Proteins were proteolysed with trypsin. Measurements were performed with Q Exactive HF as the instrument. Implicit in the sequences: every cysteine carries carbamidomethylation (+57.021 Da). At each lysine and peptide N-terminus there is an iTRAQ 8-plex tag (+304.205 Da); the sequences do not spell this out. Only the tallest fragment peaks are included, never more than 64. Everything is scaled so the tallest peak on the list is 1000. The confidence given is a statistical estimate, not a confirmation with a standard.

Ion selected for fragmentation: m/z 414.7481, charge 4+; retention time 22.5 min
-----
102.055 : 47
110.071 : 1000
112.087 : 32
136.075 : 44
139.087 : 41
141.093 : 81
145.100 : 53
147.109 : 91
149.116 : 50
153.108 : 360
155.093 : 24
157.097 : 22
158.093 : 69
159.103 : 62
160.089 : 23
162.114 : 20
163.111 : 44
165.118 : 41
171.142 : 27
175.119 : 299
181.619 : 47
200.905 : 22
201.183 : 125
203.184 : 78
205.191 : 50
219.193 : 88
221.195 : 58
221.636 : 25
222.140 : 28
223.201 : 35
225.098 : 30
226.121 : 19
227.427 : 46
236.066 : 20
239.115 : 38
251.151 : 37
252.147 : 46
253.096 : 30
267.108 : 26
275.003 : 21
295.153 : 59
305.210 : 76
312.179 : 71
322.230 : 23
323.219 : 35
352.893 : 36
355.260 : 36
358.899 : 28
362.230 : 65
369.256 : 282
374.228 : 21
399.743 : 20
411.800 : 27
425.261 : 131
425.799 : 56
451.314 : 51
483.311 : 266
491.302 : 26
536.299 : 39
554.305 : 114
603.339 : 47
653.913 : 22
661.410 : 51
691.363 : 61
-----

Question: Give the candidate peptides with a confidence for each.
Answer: KIDHELHR - confident, 99%

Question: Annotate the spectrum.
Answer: 175.12 is y1, 312.18 is y2, 425.26 is y3, 554.31 is y4, 691.36 is y5, 369.26 is b1^2, 425.80 is b2^2, 483.31 is b3^2, 158.09 is y1-17, 295.15 is y2-17, 536.30 is y4-18, 239.12 is internal HE-28, 251.15 is internal LH, 267.11 is internal HE, 102.06 is immonium E, 110.07 is immonium H, 112.09 is immonium R-17, 305.21 is intact tag

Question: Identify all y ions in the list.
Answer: y1, y2, y3, y4 and y5.